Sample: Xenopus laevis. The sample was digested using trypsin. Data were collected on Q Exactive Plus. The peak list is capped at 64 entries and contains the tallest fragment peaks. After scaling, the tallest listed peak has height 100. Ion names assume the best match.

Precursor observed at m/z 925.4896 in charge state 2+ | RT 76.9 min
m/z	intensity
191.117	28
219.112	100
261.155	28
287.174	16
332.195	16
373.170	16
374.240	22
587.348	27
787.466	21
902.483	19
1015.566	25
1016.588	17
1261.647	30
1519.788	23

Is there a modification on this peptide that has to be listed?
No modification to report.

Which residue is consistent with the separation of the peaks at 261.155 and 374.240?
The step is 113.085; leucine or isoleucine (L/I) has residue mass 113.084 and matches it.

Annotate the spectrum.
{"y2": 261.155, "y3": 374.240, "y5": 587.348, "y7": 787.466, "y8": 902.483, "y9": 1015.566, "y11": 1261.647, "b2": 219.112, "b3": 332.195, "a2": 191.117, "int SGLD": 373.170}

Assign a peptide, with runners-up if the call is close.
  FALSGLDMLDSLNVINK [0.99]

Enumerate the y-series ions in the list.
y2, y3, y5, y7, y8, y9 and y11.